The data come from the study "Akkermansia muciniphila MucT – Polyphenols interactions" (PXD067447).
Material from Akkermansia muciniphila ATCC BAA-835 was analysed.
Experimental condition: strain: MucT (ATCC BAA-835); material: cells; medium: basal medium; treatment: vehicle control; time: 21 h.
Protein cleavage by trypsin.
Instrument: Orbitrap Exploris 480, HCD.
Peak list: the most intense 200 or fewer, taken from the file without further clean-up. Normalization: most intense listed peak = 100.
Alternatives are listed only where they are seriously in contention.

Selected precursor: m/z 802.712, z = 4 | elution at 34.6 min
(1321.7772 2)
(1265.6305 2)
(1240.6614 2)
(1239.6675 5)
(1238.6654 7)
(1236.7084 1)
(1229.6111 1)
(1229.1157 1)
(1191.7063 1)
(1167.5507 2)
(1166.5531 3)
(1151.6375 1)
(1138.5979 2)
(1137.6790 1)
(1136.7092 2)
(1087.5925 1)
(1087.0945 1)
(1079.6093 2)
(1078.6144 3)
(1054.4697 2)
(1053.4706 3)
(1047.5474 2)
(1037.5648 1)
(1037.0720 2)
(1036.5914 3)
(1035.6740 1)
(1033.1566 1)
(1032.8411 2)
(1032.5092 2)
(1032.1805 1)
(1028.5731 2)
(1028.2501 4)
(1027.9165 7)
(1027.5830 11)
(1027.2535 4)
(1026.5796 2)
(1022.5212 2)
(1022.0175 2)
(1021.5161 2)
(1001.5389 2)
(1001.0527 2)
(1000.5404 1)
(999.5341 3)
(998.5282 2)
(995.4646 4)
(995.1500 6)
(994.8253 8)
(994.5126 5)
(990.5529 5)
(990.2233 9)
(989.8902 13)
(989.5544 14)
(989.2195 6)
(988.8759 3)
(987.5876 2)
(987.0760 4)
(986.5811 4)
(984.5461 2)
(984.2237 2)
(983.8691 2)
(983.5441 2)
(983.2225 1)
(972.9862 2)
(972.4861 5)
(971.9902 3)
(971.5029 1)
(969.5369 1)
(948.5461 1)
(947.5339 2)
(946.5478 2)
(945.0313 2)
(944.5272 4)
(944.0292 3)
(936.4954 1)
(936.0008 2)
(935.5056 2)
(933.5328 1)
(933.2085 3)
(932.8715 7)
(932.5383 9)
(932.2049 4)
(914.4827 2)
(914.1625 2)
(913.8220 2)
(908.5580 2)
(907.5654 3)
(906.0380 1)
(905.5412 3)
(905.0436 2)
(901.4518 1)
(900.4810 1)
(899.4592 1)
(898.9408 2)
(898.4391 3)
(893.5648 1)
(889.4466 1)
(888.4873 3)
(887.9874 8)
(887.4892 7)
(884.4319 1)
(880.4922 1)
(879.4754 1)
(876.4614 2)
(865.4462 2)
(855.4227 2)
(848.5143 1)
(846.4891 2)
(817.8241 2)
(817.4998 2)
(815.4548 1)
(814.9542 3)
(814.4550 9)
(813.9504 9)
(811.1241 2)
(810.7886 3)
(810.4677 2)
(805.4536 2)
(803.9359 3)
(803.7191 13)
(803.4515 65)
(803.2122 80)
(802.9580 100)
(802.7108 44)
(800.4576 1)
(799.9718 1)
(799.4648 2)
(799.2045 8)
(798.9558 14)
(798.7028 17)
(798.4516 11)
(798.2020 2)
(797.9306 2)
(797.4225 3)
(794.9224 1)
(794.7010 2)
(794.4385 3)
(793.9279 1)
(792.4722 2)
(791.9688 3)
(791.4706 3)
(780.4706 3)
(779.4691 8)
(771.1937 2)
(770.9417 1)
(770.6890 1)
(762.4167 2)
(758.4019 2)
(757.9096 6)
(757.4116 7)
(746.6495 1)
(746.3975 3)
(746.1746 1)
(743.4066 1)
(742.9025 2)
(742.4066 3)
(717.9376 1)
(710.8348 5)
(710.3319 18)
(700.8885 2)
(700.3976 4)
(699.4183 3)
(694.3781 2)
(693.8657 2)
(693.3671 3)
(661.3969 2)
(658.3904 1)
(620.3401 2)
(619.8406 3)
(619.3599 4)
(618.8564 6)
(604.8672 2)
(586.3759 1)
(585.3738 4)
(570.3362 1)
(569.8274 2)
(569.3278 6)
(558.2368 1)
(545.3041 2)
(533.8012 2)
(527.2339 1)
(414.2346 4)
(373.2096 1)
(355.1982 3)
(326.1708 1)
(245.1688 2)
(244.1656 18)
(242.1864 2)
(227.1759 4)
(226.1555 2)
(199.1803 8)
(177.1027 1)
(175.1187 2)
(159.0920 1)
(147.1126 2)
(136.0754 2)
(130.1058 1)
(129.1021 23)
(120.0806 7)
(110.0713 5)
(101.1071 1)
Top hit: KLGDKRPAAEAVYNLFINATKKPLPVEPK, 99%
Monoisotopic mass: 3206.8180 Da
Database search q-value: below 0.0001
Protein: Tetratricopeptide TPR_2 repeat protein (Amuc_0544, B2UP12)
Organism: Akkermansia muciniphila
Order not shown by the fragments: G3-D4, K5-E10, A11-V12, N18-A19, P23-L24, P25-V26
Fragment assignments: 101.1071 [a1], 120.0806 [imm F], 129.1021 [y1-H2O], 130.1058 [y1-H2O+i], 136.0754 [imm Y], 147.1126 [y1], 226.1555 [y2-H2O], 242.1864 [b2], 244.1656 [y2], 245.1688 [y2+i], 326.1708 [int. PVE], 355.1982 [y3-H2O], 373.2096 [y3], 414.2346 [b4], 533.8012 [b10^2], 569.3278 [y5], 570.3362 [y5+i], 618.8564 [b12^2], 619.3599 [b12^2+i], 661.3969 [y12^2], 700.3976 [b13^2], 717.9376 [y13^2], 757.4116 [b14^2], 757.9096 [b14^2+i], 770.6890 [y28^4], 770.9417 [y28^4+i], 771.1937 [y28^4+2i], 779.4691 [y7], 780.4706 [y7+i], 791.4706 [y14^2], 791.9688 [y14^2+i], 792.4722 [y14^2+2i], 798.2020 [parent-H2O^4], 798.4516 [parent-NH3^4], 798.7028 [parent-NH3^4+i], 798.9558 [parent-NH3^4+2i], 799.2045 [parent-NH3^4+3i], 802.7108 [parent^4], 802.9580 [parent^4+i], 803.2122 [parent^4+2i], 805.4536 [b15-NH3^2], 810.4677 [b22^3], 813.9504 [b15^2], 814.4550 [b15^2+i], 814.9542 [b15^2+2i], 815.4548 [b15^2+3i], 848.5143 [b8-H2O], 880.4922 [b24^3], 887.4892 [b16^2], 887.9874 [b16^2+i], 888.4873 [b16^2+2i], 905.0436 [y16^2], 905.5412 [y16^2+i], 906.0380 [y16^2+2i], 907.5654 [y8], 932.2049 [y25^3], 932.5383 [y25^3+i], 932.8715 [y25^3+2i], 933.2085 [y25^3+3i], 935.5056 [b17-NH3^2], 936.0008 [b17-NH3^2+i], 936.4954 [b17-NH3^2+2i], 944.0292 [b17^2], 944.5272 [b17^2+i], 945.0313 [b17^2+2i], 986.5811 [y17^2], 987.0760 [y17^2+i], 989.5544 [y27^3], 989.8902 [y27^3+i], 990.2233 [y27^3+2i], 990.5529 [y27^3+3i], 1027.2535 [y28^3], 1027.5830 [y28^3+i], 1027.9165 [y28^3+2i], 1028.2501 [y28^3+3i], 1035.6740 [y9], 1087.0945 [b20^2], 1087.5925 [b20^2+i], 1136.7092 [y10], 1236.7084 [b12], 1321.7772 [y12]
Apparently also in the isolation window: ILAEMGHGDEIVFSDAHFPGHTFNPTVLR, charge 4, m/z 802.65; its peaks: 175.1187 [y1], 227.1759 [b2], 585.3738 [y5], 699.4183 [y6], 846.4891 [y7], 947.5339 [y8], 1053.4706 [b10], 1166.5531 [b11], 1238.6654 [y11]